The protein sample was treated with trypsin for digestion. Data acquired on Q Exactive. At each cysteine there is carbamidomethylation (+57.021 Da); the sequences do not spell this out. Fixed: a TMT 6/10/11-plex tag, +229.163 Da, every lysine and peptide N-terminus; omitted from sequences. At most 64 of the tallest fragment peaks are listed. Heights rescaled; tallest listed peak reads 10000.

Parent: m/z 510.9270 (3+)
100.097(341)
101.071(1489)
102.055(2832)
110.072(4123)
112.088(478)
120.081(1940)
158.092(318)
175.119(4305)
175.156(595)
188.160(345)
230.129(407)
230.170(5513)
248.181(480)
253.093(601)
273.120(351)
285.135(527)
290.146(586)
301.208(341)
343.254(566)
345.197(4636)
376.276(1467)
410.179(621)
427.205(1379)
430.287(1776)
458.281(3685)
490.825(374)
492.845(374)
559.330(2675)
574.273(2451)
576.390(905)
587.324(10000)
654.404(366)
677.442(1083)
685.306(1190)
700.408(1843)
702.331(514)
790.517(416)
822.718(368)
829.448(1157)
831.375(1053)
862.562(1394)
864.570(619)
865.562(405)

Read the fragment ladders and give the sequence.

Taking the precursor at m/z 510.9270 with its charge of 3+, we get a neutral mass of 1529.759 Da.

Beginning at water plus a proton (19.018), read the y ions from the C-terminus:
y1 175.119: +156.101 = R
y2 290.146: +115.027 = D
y3 427.205: +137.059 = H
y4 574.273: +147.068 = F
y5 702.331: +128.058 = Q
y6 831.375: +129.044 = E
Last y -> MH+ (whole peptide): 699.39 = an unread stretch

b series | from N-terminus | start H+ (1.007):
b1 345.197: +344.190 = D with the terminal +229.16
b2 458.281: +113.084 = L/I
b3 587.324: +129.043 = E
b4 700.408: +113.084 = L/I
b5 829.448: +129.040 = E

Record: peptide DLELEQFHDR, matched; mass 1529.768 Da, calculated. The masses do not tell L from I, so that choice is not read from the ladders.

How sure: 99%
Marked peaks:
ion	m/z
imm(Q)	101.07
imm(E)	102.06
imm(H)	110.07
imm(R-NH3)	112.09
imm(F)	120.08
y1-NH3	158.09
y1	175.12
tag ion	230.17
internal HD	253.09
y2-NH3	273.12
internal FH	285.14
y2	290.15
b1	345.20
y3-NH3	410.18
y3	427.21
a2	430.29
b2	458.28
a3	559.33
y4	574.27
b3	587.32
y5-NH3	685.31
b4	700.41
y5	702.33
b5	829.45
y6	831.38